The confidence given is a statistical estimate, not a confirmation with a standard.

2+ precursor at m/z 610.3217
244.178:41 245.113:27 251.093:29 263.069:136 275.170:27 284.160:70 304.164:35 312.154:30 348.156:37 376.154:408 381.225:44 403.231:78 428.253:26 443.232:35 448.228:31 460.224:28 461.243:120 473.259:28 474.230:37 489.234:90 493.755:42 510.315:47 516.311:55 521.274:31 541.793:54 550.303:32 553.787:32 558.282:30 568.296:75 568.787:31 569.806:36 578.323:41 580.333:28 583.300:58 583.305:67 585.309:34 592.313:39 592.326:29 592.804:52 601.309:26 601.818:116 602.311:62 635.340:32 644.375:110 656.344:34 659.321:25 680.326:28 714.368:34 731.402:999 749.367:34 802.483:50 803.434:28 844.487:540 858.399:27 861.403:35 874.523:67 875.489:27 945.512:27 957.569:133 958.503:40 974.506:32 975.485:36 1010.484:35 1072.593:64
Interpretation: M[Oxidation]DLISQIVER
Confidence: 99%
Chemical formula: C51H90N14O18S; Mass error: +0.8 ppm; Explained intensity: 64%; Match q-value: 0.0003; Protein: Phosphate acetyltransferase (pta, A0AAP2H308); Taxon: Phocaeicola dorei; Residues whose order the peaks leave open: E9-R10
Matched peaks:
  263.069 b2
  304.164 y2
  312.154 b3-CH4SO
  348.156 a3
  376.154 b3
  403.231 y3
  428.253 int SQIV
  461.243 a4
  489.234 b4
  516.311 y4
  578.323 precursor-CH4SO²⁺
  601.309 precursor-H2O²⁺
  601.818 precursor-NH3²⁺
  644.375 y5
  714.368 y6-NH3
  731.402 y6
  844.487 y7
  957.569 y8
  1072.593 y9

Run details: Origin (species): Phocaeicola dorei CL02T00C15. Experimental condition: strain: CL02T00C15; medium: SAB+ broth. The protease used was trypsin. What were the spectra measured on? timsTOF Pro.